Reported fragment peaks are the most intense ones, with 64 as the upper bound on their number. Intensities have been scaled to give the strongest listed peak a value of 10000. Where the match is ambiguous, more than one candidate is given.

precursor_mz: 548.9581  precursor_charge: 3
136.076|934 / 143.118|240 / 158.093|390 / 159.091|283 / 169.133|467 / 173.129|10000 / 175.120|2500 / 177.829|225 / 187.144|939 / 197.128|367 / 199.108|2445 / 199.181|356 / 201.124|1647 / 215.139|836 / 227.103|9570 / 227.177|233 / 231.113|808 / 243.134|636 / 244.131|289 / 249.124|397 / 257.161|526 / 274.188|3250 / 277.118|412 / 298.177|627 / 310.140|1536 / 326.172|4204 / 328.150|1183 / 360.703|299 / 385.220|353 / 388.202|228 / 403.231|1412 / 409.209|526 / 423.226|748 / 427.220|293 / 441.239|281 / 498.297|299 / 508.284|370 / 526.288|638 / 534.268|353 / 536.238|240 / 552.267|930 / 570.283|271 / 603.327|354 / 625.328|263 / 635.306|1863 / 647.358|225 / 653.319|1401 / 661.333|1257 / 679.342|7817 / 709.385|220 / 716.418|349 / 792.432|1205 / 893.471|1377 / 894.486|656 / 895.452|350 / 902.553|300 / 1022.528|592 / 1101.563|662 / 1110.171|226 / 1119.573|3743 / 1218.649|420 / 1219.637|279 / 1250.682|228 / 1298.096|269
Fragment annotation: [(175.120, "y1 +R"), (274.188, "y2 +V"), (403.231, "y3 +E"), (679.342, "y5 +EF"), (792.432, "y6 +I"), (893.471, "y7 +T"), (1022.528, "y8 +E"), (1119.573, "y9 +P"), (1218.649, "y10 +V"), (201.124, "b2 +SL"), (298.177, "b3 +P"), (427.220, "b4 +E"), (526.288, "b5 +V"), (158.093, "y1-NH3"), (257.161, "y2-NH3"), (385.220, "y3-H2O"), (661.333, "y5-H2O"), (388.202, "y6-NH3(2+)"), (1101.563, "y9-H2O"), (409.209, "b4-H2O"), (173.129, "a2"), (498.297, "a5"), (169.133, "int(VP-CO)"), (187.144, "int(TI-CO)"), (197.128, "int(VP)"), (199.108, "int(PE-CO)"), (215.139, "int(TI)"), (227.103, "int(PE)"), (243.134, "int(IE)"), (249.124, "int(EF-CO)"), (277.118, "int(EF)"), (310.140, "int(PET-H2O)"), (326.172, "int(PEV)"), (328.150, "int(PET)"), (423.226, "int(PEVP)"), (441.239, "int(PETI)"), (552.267, "int(PEVPE)"), (570.283, "int(PETIE)"), (653.319, "int(PEVPET)")]
Possible identities:
- SLPEVPETIEFEVR - 0.99
Modified residues: none
Elemental formula: C74H117N17O25
Backbone bonds with an ion: 11 of 13
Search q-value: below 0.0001
Protein: Basement membrane-specific heparan sulfate proteoglycan core protein (Hspg2, Q05793)

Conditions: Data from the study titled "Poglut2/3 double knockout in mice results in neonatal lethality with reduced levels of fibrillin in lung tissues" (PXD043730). Material from Mus musculus was analysed. Digestion of the proteins employed trypsin. Instrument = Q Exactive; fragmentation = HCD.